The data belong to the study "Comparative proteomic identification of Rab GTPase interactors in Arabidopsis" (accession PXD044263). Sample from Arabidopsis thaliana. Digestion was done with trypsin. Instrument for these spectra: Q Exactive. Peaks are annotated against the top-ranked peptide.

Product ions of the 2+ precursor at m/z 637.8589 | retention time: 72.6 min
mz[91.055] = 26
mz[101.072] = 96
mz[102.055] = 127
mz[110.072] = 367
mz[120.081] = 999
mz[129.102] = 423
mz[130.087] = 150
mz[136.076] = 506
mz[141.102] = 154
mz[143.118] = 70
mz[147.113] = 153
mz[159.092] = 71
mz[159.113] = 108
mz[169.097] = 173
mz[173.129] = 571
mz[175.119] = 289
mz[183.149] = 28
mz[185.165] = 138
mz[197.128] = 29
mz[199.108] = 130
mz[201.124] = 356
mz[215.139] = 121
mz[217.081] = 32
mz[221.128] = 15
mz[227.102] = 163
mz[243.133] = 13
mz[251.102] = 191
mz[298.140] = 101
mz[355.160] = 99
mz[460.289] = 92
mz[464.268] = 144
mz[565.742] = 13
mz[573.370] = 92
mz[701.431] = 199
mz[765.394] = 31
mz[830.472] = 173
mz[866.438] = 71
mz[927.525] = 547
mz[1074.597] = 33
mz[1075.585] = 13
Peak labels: y1 175.119; y4 460.289; y5 573.370; y6 701.431; y7 830.472; y8 927.525; y8(2+) 464.268; y9 1074.597; b2 201.124; a2 173.129; internal-LT-H2O 197.128; internal-PE-CO 199.108; internal-LT 215.139; internal-PE 227.102; internal-PEQ 355.160; Imm-Q 101.072; Imm-E 102.055; Imm-F 120.081
Interpretation: SLFPEQLTAIR
P(correct): 0.99
Next best: none found
PTMs: none | Molecular formula: C58H95N15O17 | Theoretical neutral mass: 1273.7030 Da | Share of listed intensity explained: 60% | Bonds covered: 7 of 10 | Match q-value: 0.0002